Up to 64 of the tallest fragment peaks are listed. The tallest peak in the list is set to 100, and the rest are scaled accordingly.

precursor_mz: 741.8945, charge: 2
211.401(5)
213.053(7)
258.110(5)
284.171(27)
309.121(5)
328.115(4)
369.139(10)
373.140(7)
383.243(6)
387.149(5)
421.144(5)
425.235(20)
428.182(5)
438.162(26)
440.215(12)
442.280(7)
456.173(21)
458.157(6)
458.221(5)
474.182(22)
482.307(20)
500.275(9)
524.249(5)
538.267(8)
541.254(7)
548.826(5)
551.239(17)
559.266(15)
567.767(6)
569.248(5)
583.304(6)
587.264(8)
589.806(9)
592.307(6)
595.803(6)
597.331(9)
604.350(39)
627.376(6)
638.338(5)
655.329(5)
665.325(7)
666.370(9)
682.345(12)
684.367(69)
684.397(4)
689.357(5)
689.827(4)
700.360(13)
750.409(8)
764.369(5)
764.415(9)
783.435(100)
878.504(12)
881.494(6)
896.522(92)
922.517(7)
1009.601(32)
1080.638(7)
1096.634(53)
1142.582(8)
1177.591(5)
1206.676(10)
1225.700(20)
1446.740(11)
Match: EQELSLQNSIPPK - 30% or EESIQLSDLHRR - 30% or EQLESLQNSIPPK - 10%
Assignments under the best match:
m/z 258.110: b2
m/z 369.139: b3-H2O
m/z 387.149: b3
m/z 548.826: y10^2
m/z 569.248: b5-H2O
m/z 587.264: b5
m/z 638.338: y6-NH3
m/z 682.345: b6-H2O
m/z 700.360: b6
m/z 783.435: y7
m/z 878.504: y8-H2O
m/z 896.522: y8
m/z 1096.634: y10
m/z 1142.582: b10
m/z 1225.700: y11

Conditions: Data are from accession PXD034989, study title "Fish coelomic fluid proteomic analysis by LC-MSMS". Cleaved with trypsin. Recorded on timsTOF Pro.